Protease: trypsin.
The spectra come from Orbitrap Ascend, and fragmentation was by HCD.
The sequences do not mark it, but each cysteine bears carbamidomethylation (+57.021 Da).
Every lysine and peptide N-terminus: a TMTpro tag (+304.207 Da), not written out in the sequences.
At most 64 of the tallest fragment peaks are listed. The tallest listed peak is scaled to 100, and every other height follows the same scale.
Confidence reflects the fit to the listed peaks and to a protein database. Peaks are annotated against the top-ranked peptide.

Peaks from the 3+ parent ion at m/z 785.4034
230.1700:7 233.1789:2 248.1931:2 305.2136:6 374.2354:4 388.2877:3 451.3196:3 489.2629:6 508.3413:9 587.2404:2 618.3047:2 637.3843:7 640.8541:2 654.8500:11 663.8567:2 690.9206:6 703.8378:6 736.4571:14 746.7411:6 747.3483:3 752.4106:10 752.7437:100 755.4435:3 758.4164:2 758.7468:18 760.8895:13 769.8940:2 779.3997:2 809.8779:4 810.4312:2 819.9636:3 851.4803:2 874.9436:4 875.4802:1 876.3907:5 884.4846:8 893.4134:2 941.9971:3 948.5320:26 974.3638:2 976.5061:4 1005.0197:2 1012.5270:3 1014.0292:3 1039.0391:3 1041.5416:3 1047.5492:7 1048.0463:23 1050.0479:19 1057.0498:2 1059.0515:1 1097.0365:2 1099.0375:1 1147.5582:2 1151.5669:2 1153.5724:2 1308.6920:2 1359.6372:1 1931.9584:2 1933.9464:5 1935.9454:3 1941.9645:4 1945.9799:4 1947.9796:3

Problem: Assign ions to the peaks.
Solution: {"y1 +K": 451.3196, "y2 +G": 508.3413, "y3 +E": 637.3843, "y4 +V": 736.4571, "y5 +D": 851.4803, "y6 +P": 948.5320, "y7++ +K": 690.9206, "y8++ +E": 755.4435, "y9++ +E": 819.9636, "y10++ +E": 884.4846, "y11++ +D": 941.9971, "b2 +S[Phospho]D": 587.2404, "b5 +EEE": 974.3638, "b6++ +K": 703.8378, "b8++ +PD": 809.8779, "y10-H2O++": 875.4802, "b2-H3PO4": 489.2629, "b3-H3PO4": 618.3047, "b4-H3PO4": 747.3483, "b5-H3PO4": 876.3907, "b6-H3PO4": 1308.6920, "b6-H3PO4++": 654.8500, "b8-H3PO4++": 760.8895, "b9-H3PO4++": 810.4312, "b10-H3PO4++": 874.9436, "precursor-H3PO4+++": 752.7437, "precursor-H2O+++": 779.3997, "whole tag": 305.2136}

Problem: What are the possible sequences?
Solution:
1. S[Phospho]DEEEKPDVEGK, 0.99

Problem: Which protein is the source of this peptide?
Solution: Transcription elongation factor A protein-like 3 (TCEAL3, Q969E4), residues 30 to 41.

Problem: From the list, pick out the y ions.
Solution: y1, y2, y3, y4, y5, y6, y7, y8, y9, y10 and y11.

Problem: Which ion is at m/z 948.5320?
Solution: The annotation at m/z 948.5320 is y6, which stands for the last 6 residues (PDVEGK), charge 1+.